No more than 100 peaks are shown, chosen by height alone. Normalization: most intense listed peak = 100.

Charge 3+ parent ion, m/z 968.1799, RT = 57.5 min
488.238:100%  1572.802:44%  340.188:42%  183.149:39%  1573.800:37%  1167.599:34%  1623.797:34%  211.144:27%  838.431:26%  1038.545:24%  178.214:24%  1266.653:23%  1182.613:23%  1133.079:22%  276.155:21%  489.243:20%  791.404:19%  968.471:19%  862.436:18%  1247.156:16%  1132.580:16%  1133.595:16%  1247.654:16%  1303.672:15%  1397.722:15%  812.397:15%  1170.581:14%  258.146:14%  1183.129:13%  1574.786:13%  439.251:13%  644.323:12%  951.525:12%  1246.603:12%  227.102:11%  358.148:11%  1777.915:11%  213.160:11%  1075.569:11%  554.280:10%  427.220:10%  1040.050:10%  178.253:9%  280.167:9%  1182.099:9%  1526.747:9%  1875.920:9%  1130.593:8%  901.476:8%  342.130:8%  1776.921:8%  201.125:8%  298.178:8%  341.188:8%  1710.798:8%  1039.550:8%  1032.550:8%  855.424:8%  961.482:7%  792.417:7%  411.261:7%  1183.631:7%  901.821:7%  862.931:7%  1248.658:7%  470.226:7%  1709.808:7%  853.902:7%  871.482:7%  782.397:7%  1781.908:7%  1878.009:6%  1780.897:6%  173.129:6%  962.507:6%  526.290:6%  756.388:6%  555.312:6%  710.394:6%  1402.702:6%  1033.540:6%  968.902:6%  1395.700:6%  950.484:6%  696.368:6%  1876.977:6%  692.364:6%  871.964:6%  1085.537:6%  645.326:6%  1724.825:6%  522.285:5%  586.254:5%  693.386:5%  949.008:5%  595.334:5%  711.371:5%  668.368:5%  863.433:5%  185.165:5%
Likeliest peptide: ISPLEVDAALLAHPQVSEAVAFGVPDEK (99%)
Modified residues: none
Chemical formula: C131H208N32O42
Error: +1.9 ppm
Matched intensity: 40%
Bond coverage: 16 of 27
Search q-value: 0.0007
Order not fixed by the main ion series: I1-S2, D7-L11, P14-S17, G23-V24, P25-D26, E27-K28
Peak assignments: 488.238 y4+; 1572.802 y15+; 340.188 internal PLE; 1573.800 y15+ isotope; 1133.079 y22++ isotope; 276.155 y2+; 489.243 y4+ isotope; 791.404 y7+; 862.436 y8+; 1132.580 y22++; 258.146 y2-H2O+; 644.323 y6+; 427.220 internal SPLE; 280.167 b3-H2O+; 1182.099 y23++; 901.476 y26+++; 342.130 internal PDE; 201.125 b2+; 298.178 b3+; 1032.550 y10+; 855.424 y16++; 961.482 y9+; 411.261 b4+; 470.226 y4-H2O+; 871.482 b17++; 1781.908 y17+ isotope; 1780.897 y17+; 173.129 a2+; 962.507 parent-NH3+++; 1876.977 y18-NH3+; 645.326 y6+ isotope; 522.285 b5-H2O+; 863.433 y8+ isotope

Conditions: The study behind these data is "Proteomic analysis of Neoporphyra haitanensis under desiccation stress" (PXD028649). The biological material was derived from Pyropia haitanensis. Experimental condition: material: thalli; treatment: desiccation to 5% relative water content. The digest was prepared with trypsin. Instrument = Orbitrap Fusion Lumos; fragmentation = HCD.